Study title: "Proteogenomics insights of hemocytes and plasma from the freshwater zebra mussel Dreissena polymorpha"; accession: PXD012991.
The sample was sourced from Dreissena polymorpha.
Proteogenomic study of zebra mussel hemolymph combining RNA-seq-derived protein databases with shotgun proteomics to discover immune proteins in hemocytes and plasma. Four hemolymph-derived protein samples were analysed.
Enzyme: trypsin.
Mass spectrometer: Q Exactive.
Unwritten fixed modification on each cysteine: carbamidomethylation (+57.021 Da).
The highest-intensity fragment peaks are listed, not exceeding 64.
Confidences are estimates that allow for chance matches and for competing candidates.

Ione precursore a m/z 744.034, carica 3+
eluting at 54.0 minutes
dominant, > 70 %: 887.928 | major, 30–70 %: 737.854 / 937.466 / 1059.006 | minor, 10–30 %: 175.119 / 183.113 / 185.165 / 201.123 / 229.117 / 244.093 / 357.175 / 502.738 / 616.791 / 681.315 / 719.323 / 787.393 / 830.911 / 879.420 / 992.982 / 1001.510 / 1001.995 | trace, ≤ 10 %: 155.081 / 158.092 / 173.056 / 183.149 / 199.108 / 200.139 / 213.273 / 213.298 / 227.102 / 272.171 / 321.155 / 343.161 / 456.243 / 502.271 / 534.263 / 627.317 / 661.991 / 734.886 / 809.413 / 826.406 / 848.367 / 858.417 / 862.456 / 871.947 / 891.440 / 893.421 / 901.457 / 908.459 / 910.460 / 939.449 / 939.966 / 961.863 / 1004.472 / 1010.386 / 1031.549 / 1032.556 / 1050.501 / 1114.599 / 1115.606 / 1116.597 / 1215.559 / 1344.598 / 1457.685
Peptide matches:
#1 IDQVNSVLELDREGQQCAR, 99%
Mods: only the fixed ones
Molecular formula: C90H152N30O34S
Backbone bonds with an ion: 14 of 18
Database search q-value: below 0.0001
Protein's organism: Dreissena polymorpha
Peak assignments: 158.09 is y1-NH3 | 175.12 is y1 | 201.12 is a2 | 229.12 is b2 | 244.09 is internal-DQ | 343.16 is internal-DQV | 357.18 is b3 | 456.24 is b4 | 502.74 is y8++ | 616.79 is y10++ | 681.32 is y11++ | 719.32 is y6 | 737.85 is y12++ | 787.39 is y13++ | 830.91 is y14++ | 848.37 is y7 | 879.42 is y15-NH3++ | 887.93 is y15++ | 937.47 is y16++ | 992.98 is b17++ | 1001.51 is y17++ | 1004.47 is y8 | 1050.50 is y18-NH3++ | 1059.01 is y18++ | 1215.56 is y10-NH3 | 1344.60 is y11-NH3 | 1457.69 is y12-NH3